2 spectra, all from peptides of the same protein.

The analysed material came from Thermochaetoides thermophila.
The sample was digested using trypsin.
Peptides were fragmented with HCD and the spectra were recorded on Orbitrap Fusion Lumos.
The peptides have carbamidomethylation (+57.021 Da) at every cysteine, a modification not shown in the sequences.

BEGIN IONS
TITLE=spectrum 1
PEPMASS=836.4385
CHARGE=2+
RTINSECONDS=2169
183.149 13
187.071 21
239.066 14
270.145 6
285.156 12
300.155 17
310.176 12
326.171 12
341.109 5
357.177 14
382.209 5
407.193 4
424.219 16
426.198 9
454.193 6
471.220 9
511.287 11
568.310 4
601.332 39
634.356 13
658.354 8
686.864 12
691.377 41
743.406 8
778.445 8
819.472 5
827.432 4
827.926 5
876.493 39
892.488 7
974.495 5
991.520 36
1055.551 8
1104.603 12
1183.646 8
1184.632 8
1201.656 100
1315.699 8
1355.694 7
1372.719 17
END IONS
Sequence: DALGNPIDGKGPINYK - 99%
What each peak is:
b2	187.071
LGN internal	285.156
b3	300.155
y2	310.176
PID internal	326.171
b4	357.177
LGNP internal	382.209
y3-NH3	407.193
y3	424.219
b5-NH3	454.193
b5	471.220
PIDGK internal	511.287
PIDGKG internal	568.310
y11^2+	601.332
y5	634.356
y12^2+	658.354
y13^2+	686.864
y6	691.377
y14^2+	743.406
y7	819.472
parent-H2O^2+	827.432
parent-NH3^2+	827.926
y8	876.493
y9-NH3	974.495
y9	991.520
y10	1104.603
y11-H2O	1183.646
y11-NH3	1184.632
y11	1201.656
y12	1315.699
y13-NH3	1355.694
y13	1372.719

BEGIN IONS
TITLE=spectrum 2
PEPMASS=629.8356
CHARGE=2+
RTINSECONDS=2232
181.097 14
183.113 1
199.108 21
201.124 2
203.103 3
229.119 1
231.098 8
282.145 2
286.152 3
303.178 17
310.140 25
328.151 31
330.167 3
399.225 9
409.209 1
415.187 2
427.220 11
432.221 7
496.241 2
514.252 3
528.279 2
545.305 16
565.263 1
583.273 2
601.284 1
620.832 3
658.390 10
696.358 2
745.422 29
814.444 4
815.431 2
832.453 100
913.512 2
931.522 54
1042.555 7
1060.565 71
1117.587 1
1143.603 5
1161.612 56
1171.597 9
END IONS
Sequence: PTEVSSILEQR - 99%
What each peak is:
b2-H2O	181.097
SI-H2O internal	183.113
b2	199.108
SI internal	201.124
TE-CO internal	203.103
EV internal	229.119
TE internal	231.098
y2-NH3	286.152
y2	303.178
b3-H2O	310.140
b3	328.151
TEV internal	330.167
a4	399.225
b4-H2O	409.209
b4	427.220
y3	432.221
b5-H2O	496.241
b5	514.252
y4-NH3	528.279
y4	545.305
b6-H2O	583.273
b6	601.284
parent-H2O^2+	620.832
y5	658.390
b7-H2O	696.358
y6	745.422
y7-H2O	814.444
y7-NH3	815.431
y7	832.453
y8-H2O	913.512
y8	931.522
y9-H2O	1042.555
y9	1060.565
y10-H2O	1143.603
y10	1161.612

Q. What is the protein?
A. ATP synthase subunit alpha (CTHT_0073120, G0SHR7, Chaetomium thermophilum).

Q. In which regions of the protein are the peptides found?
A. PTEVSSILEQR (46-56), DALGNPIDGKGPINYK (150-165).

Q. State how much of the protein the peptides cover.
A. They account for 27 of the protein's 552 residues (5%).